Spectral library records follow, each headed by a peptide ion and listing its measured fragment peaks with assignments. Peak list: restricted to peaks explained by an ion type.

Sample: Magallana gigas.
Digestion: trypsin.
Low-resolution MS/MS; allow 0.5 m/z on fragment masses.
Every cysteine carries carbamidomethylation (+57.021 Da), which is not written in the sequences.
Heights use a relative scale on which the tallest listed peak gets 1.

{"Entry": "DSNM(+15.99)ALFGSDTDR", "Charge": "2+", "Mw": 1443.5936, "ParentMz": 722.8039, "peakList": {"506.10": [0.13, "y4"],"535.19": [0.15, "b5"],"593.22": [0.14, "y5"],"621.73": [0.14, "y11++"],"630.26": [0.17, "b6-H2O"],"648.27": [0.42, "b6"],"650.33": [0.93, "y6"],"651.35": [0.13, "y6 isotope"],"713.68": [1.00, "precursor-H2O++"],"777.29": [0.12, "b7-H2O"],"778.29": [0.15, "b7-NH3"],"779.27": [0.09, "b7-NH3 isotope"],"795.33": [0.31, "b7"],"796.41": [0.12, "b7 isotope"],"797.37": [0.97, "y7"],"798.38": [0.25, "y7 isotope"],"834.42": [0.06, "b8-H2O"],"852.44": [0.10, "b8"],"910.39": [0.35, "y8"],"911.47": [0.13, "y8 isotope"],"981.41": [0.22, "y9"],"1155.43": [0.09, "b11"]}}
Match probability: 99%

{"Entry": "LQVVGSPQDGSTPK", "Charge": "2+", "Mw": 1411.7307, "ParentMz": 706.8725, "peakList": {"242.16": [0.27, "b2"],"244.24": [0.09, "y2"],"341.25": [0.34, "b3"],"440.28": [0.16, "b4"],"489.25": [0.11, "y5"],"497.30": [0.08, "b5"],"584.31": [0.15, "b6"],"586.42": [0.27, "y12++"],"650.56": [0.08, "y13++"],"664.41": [0.07, "b7-NH3"],"698.06": [1.00, "precursor-H2O++"],"829.37": [0.65, "y8"],"830.37": [0.31, "y8 isotope"],"916.36": [0.17, "y9"],"924.47": [0.07, "b9"],"973.38": [0.73, "y10"],"974.37": [0.46, "y10 isotope"],"1072.42": [0.41, "y11"],"1073.42": [0.27, "y11 isotope"],"1153.54": [0.07, "y12-H2O"],"1169.47": [0.20, "b12"],"1170.47": [0.17, "b12 isotope"],"1171.51": [0.42, "y12"],"1172.50": [0.31, "y12 isotope"]}}
Match probability: 99%

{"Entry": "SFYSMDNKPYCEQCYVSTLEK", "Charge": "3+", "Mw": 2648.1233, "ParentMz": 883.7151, "peakList": {"577.29": [0.40, "y5"],"578.26": [0.12, "y5 isotope"],"676.39": [0.20, "y6"],"805.97": [1.00, "y19+++"],"825.97": [0.22, "b13++"],"838.70": [0.39, "y13++"],"839.46": [0.61, "y7"],"840.36": [0.17, "y7 isotope"],"903.11": [0.15, "y14++"],"905.80": [0.12, "b14++"],"973.33": [0.20, "b8"],"999.43": [0.33, "y8"],"1000.42": [0.14, "y8 isotope"],"1017.56": [0.86, "y16++"],"1036.97": [0.18, "b16++"],"1080.50": [0.17, "b17++"],"1083.03": [0.43, "y17++"],"1126.69": [0.90, "y18++"],"1127.40": [0.52, "y9"],"1128.43": [0.13, "y9 isotope"],"1208.20": [0.77, "y19++"],"1233.41": [0.14, "b10"],"1252.20": [0.12, "b20++"]}}
Match probability: 99%